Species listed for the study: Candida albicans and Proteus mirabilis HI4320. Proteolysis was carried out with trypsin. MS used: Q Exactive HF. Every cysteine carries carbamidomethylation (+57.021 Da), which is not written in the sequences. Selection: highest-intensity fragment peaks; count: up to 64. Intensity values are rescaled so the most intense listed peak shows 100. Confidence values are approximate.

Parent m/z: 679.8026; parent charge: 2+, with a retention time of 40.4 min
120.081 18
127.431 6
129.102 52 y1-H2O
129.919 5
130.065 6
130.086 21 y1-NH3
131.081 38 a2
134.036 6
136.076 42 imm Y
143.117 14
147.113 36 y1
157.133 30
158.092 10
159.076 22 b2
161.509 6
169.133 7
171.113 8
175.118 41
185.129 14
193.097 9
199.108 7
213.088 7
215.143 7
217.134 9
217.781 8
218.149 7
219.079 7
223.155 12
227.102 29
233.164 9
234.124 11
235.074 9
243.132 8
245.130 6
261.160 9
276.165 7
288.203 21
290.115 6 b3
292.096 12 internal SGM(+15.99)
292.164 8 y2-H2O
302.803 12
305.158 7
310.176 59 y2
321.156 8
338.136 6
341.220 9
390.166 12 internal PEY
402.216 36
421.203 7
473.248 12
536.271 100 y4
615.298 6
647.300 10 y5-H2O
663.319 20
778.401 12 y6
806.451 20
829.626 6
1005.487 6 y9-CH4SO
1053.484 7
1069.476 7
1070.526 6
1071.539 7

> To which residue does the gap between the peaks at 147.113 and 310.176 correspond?
The gap is 163.063, which matches tyrosine (Y), residue mass 163.063.

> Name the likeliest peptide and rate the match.
SAMSGM(+15.99)LEPEYK - high; alternatively SAM(+15.99)SGMLEPEYK - very low
The fragments leave the site open.

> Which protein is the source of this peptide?
Translation initiation factor IF-2 (infB, B4F2B9, Proteus mirabilis), residues 806 to 817.